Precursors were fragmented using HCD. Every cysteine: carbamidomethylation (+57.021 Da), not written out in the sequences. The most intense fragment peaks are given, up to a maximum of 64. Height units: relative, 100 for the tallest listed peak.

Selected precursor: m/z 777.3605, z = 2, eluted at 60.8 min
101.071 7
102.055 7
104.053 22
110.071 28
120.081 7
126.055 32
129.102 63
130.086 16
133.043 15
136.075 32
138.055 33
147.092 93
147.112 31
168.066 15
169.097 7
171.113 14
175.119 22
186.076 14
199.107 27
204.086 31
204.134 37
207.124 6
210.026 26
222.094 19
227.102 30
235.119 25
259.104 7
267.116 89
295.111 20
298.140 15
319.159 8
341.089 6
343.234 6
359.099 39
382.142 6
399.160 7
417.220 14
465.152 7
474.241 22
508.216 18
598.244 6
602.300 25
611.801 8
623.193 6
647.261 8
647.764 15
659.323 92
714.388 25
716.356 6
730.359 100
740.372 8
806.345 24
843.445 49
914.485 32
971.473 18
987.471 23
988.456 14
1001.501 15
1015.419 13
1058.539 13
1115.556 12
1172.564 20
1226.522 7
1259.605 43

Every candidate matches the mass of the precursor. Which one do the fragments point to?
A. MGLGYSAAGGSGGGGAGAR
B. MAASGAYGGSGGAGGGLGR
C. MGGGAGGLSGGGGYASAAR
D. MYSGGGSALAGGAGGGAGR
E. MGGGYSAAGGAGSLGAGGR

The peptide is MYSGGGSALAGGAGGGAGR (D). The counts of b and y ions that match are 2 for A, 1 for B, 1 for C, 15 for D and 3 for E.

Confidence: near certain, 99%
Peak identities:
Imm-M	104.05
Imm-Y	136.08
y1	175.12
internal SGGG	259.10
a2	267.12
b2	295.11
b3	382.14
y5	417.22
y6	474.24
y8	602.30
y9	659.32
y10	730.36
b9-H2O	806.35
y11	843.45
y12	914.49
y13	1001.50
y14	1058.54
y15	1115.56
y16	1172.56
y17	1259.61